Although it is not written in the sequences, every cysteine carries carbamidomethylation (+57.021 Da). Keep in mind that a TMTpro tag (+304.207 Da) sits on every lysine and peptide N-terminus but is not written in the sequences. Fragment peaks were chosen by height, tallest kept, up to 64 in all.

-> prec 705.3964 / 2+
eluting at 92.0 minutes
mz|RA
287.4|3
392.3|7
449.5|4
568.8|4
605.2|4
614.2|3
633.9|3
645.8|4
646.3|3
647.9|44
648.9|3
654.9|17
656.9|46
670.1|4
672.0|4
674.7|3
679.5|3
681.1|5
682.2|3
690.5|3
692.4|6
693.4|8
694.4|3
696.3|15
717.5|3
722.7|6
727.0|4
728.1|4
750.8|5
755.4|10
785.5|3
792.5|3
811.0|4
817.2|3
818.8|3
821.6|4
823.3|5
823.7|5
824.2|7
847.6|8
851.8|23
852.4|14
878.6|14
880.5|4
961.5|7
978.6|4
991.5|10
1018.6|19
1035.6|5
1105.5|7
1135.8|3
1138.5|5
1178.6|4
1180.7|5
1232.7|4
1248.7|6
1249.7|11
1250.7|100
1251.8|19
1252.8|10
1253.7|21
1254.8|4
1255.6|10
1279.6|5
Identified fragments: 717.5 is y6+, 961.5 is y8+ +PF, 1018.6 is y9+ +G, 392.3 is b1+ +S, 693.4 is b4+ +GPF, 878.6 is b6+ +GQ, 991.5 is b7+ +I, 1138.5 is b8+ +F, 647.9 is b9++ +R, 696.3 is precursor-H2O++, 694.4 is b4+ 13C
Likeliest peptide: SGPFGQIFRP, uncertain, 50%; SGPFGQLFRP, uncertain, 50%

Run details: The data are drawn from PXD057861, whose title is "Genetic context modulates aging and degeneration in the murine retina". Sample from Mus musculus. Experimental condition: material: retina; mixed conditions: nine mouse strains at 4, 12 and 18 months, both sexes, plus pooled carrier channel. The peptides result from digestion with trypsin. Acquisition: CID on Orbitrap Eclipse. Fragment masses are of low resolution, good to about 0.5 m/z.